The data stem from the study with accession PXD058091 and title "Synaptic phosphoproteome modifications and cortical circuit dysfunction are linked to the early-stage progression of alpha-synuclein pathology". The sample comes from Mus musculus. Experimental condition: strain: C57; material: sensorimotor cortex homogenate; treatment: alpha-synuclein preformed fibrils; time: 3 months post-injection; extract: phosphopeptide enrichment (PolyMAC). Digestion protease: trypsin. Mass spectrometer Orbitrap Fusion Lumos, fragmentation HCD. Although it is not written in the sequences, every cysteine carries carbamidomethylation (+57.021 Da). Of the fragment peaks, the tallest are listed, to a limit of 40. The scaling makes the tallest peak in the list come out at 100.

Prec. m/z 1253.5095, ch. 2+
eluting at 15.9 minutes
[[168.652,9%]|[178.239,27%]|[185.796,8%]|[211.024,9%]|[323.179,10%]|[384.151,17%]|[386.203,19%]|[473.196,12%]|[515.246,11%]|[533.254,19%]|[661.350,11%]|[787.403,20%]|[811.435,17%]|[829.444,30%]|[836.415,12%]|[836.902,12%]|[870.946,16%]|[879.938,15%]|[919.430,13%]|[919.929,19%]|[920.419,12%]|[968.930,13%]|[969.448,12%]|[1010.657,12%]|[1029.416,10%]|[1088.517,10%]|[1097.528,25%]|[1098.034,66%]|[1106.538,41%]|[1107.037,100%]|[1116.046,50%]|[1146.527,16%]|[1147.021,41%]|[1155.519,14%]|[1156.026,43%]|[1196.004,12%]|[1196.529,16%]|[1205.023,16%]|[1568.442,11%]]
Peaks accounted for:
- 829.444: y(7)
- 533.254: y(4)
- 386.203: y(3)-H2O
- 384.151: b(4)-H2O
- 811.435: y(7)-H2O
- 473.196: b(5)
- 661.350: y(5)
- 515.246: y(4)-H2O
- 1029.416: b(10)-H2O
Possible peptides:
1) ENSAAPS[+79.9663]PGRPQS[+79.9663]AS[+79.9663]PAKEEQK - 0.40
2) ENS[+79.9663]AAPS[+79.9663]PGRPQSAS[+79.9663]PAKEEQK - 0.10
Observed mass: 2505.004 Da